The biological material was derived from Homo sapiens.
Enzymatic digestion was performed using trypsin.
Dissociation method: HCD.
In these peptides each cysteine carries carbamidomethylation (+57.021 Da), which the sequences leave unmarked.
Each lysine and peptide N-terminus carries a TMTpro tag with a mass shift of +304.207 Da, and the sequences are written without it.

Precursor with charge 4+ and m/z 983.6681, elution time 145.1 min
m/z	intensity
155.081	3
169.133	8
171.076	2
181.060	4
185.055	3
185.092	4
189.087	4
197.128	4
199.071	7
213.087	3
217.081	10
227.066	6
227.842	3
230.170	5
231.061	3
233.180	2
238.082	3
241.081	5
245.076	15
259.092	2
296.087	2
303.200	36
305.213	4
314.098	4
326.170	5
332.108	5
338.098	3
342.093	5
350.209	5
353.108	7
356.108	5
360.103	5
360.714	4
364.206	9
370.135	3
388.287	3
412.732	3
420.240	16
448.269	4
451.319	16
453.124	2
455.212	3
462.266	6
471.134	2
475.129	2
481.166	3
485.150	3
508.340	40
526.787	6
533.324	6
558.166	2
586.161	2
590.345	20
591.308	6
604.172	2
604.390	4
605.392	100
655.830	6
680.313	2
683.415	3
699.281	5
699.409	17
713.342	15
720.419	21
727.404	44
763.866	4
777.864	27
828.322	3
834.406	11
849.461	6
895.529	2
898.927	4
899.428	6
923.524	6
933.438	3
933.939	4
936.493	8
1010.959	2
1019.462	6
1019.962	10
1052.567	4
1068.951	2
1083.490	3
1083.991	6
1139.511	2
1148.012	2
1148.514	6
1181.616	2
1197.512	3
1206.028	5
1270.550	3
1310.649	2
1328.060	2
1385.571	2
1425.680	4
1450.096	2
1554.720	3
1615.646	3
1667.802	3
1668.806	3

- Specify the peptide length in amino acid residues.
  It has 29 residues.

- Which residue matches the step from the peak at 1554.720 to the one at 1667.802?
  A residue mass of 113.084, that of leucine or isoleucine (L/I), matches the observed gap of 113.082.

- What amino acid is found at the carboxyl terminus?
  Lysine, written K.

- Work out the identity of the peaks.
  y3: 605.392
b4: 727.404
y2: 508.340
y3(2+): 303.200
b11(2+): 777.864
y4: 720.419
b3: 590.345
a4: 699.409
y1: 451.319
b1: 420.240
b10(2+): 713.342
int(ED): 245.076
b12(2+): 834.406
int(ES): 217.081
b16-H3PO4(2+) M+1: 1019.962
b4(2+): 364.206
int(PV-CO): 169.133
y6: 936.493
int(ES-H2O): 199.071
b7(2+): 526.787
b6: 923.524
b9(2+): 655.830
b6(2+): 462.266
b2: 533.324
b13(2+) M+1: 899.428
b16-H3PO4(2+): 1019.462
b8(2+): 591.308
y5: 849.461
b17-H3PO4(2+) M+1: 1083.991
int(ED-H2O): 227.066
int(EE-H2O): 241.081
int(PVEEED): 699.281
int(DED-H2O): 342.093
int(DES): 332.108
int(DED): 360.103
int(PVE): 326.170
b13(2+): 898.927
b10: 1425.680
y4(2+): 360.714
b7: 1052.567
whole tag: 305.213
b14-H3PO4(2+) M+1: 933.939
int(PV): 197.128
int(DES-H2O): 314.098
int(ES-CO): 189.087
int(DP-CO): 185.092
int(DD): 231.061
int(PVEE): 455.212
int(PG): 155.081
b12 M+1: 1668.806
b11: 1554.720
b14-H3PO4(2+): 933.438
b17-H3PO4(2+): 1083.490
int(DP): 213.087
b12: 1667.802
b5(2+): 412.732
b8: 1181.616
int(DEDD): 475.129
b18-H3PO4(2+): 1148.012
int(EE): 259.092
a6: 895.529
b9: 1310.649

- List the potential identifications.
  DLGHPVEEEDELES[Phospho]GDQEDEDDESEDPGK
Probability: 99%
Other possibilities: none

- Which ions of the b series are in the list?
  b1, b2, b3, b4, b5, b6, b7, b8, b9, b10, b11, b12 and b13.